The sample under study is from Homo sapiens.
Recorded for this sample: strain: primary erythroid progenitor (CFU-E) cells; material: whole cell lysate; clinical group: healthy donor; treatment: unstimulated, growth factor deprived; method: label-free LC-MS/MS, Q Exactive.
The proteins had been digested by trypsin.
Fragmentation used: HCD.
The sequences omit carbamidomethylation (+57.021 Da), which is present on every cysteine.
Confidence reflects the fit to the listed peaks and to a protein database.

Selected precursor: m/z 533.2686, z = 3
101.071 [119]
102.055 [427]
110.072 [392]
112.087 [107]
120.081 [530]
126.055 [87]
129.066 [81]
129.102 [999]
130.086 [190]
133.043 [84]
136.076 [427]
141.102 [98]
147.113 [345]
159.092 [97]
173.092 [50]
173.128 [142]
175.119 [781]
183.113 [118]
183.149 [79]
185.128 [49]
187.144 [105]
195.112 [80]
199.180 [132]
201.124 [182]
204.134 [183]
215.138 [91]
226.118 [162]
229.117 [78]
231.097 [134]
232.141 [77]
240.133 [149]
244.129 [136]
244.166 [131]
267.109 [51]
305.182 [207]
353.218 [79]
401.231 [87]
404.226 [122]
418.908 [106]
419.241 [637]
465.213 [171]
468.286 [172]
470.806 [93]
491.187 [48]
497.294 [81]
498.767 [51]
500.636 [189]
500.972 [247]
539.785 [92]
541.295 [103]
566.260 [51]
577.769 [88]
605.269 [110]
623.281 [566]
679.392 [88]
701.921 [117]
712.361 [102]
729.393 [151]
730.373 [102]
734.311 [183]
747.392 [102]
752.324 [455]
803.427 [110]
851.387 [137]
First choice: QKLFTEVEGTCTGK
Estimated probability: 99%
Lower-ranked matches: nothing close
PTMs: only the fixed ones
Monoisotopic mass: 1596.7818 Da
Error: +1.4 ppm
Bonds covered: 8 of 13
Source protein: DNA-directed RNA polymerase II subunit RPB7 (POLR2G, P62487)
Organism: Homo sapiens
Ion assignments:
101.071 [119] a1
102.055 [427] immonium E
110.072 [392] unassigned
112.087 [107] unassigned
120.081 [530] b2-H2O^2
126.055 [87] unassigned
129.066 [81] unassigned
129.102 [999] y1-H2O
130.086 [190] y1-NH3
133.043 [84] immonium C(cam)
136.076 [427] unassigned
141.102 [98] unassigned
147.113 [345] y1
159.092 [97] unassigned
173.092 [50] unassigned
173.128 [142] unassigned
175.119 [781] unassigned
183.113 [118] unassigned
183.149 [79] unassigned
185.128 [49] unassigned
187.144 [105] unassigned
195.112 [80] unassigned
199.180 [132] unassigned
201.124 [182] unassigned
204.134 [183] y2
215.138 [91] unassigned
226.118 [162] unassigned
229.117 [78] unassigned
231.097 [134] unassigned
232.141 [77] unassigned
240.133 [149] b2-NH3
244.129 [136] unassigned
244.166 [131] unassigned
267.109 [51] unassigned
305.182 [207] y3
353.218 [79] b3-NH3
401.231 [87] unassigned
404.226 [122] unassigned
418.908 [106] unassigned
419.241 [637] unassigned
465.213 [171] y4
468.286 [172] unassigned
470.806 [93] unassigned
491.187 [48] unassigned
497.294 [81] unassigned
498.767 [51] unassigned
500.636 [189] unassigned
500.972 [247] unassigned
539.785 [92] unassigned
541.295 [103] unassigned
566.260 [51] y5
577.769 [88] unassigned
605.269 [110] y6-H2O
623.281 [566] y6
679.392 [88] unassigned
701.921 [117] unassigned
712.361 [102] unassigned
729.393 [151] b6-H2O
730.373 [102] b6-NH3
734.311 [183] y7-H2O
747.392 [102] unassigned
752.324 [455] y7
803.427 [110] unassigned
851.387 [137] y8